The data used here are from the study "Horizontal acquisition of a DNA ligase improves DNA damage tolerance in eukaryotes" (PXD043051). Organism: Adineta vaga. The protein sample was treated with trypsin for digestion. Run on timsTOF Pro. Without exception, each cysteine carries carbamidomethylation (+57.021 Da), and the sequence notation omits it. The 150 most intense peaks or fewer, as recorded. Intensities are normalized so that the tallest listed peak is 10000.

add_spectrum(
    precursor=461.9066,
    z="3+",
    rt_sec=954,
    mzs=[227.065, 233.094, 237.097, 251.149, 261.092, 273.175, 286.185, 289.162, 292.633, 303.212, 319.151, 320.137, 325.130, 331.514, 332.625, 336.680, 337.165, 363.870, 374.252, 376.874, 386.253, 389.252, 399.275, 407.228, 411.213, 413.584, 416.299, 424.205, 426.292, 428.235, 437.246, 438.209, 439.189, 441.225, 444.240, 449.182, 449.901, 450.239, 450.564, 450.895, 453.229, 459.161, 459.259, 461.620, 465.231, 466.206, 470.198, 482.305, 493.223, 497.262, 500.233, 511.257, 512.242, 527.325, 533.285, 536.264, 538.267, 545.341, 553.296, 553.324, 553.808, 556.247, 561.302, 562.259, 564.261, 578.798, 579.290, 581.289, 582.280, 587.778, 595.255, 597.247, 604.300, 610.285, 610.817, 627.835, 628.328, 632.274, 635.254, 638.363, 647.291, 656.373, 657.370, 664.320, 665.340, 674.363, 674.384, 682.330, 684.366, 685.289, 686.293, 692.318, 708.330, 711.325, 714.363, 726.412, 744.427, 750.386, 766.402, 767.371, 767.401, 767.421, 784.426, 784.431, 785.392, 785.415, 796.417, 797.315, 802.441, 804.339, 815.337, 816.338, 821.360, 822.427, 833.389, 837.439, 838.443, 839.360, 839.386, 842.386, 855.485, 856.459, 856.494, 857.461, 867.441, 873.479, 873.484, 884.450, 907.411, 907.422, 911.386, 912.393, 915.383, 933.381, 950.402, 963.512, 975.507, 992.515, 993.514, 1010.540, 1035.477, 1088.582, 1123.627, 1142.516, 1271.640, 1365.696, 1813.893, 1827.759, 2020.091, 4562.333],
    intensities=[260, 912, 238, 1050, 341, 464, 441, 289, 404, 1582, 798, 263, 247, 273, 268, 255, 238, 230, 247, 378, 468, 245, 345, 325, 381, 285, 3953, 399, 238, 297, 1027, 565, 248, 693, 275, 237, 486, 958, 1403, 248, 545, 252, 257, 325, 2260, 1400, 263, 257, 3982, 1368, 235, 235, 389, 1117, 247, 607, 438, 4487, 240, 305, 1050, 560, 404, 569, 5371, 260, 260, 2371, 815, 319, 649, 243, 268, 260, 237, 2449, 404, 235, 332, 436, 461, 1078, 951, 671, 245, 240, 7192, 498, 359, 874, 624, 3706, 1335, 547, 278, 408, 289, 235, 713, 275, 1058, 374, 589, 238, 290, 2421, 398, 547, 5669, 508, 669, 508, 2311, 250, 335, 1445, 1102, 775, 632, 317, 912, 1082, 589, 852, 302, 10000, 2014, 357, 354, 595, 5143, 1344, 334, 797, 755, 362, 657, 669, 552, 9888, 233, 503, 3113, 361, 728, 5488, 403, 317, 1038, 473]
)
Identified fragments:
m/z 873.479: y7
m/z 1010.540: y8
m/z 674.384: y5
m/z 802.441: y6
m/z 564.261: b5-H2O
m/z 545.341: y4
m/z 493.223: b4-H2O
m/z 416.299: y3
m/z 692.318: b6-H2O
m/z 1123.627: y9
m/z 627.835: y10++
m/z 785.415: y6-NH3
m/z 821.360: b7-H2O
m/z 303.212: y2
m/z 466.206: HAQE internal
m/z 497.262: y8-NH3++
m/z 527.325: y4-H2O
m/z 856.459: y7-NH3
m/z 656.373: y5-H2O
m/z 251.149: LH internal
m/z 553.808: y9-NH3++
m/z 437.246: y7++
m/z 233.094: a2
m/z 857.461: y7-NH3 isotope
m/z 950.402: b8-H2O
m/z 784.426: y6-H2O
m/z 453.229: MLHA internal
m/z 273.175: y4++
m/z 286.185: y2-NH3
m/z 399.275: y3-NH3
m/z 261.092: b2
m/z 428.235: y7-H2O++
m/z 337.165: HAQ internal
m/z 500.233: QEEI internal
Best candidate: EMLHAQEEIKR [99%]
Modifications: none; Molecular formula: C58H98N18O19S; Calculated monoisotopic mass: 1382.6976 Da; Bond coverage: 9 of 10; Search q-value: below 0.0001; Measured neutral mass: 1382.698 Da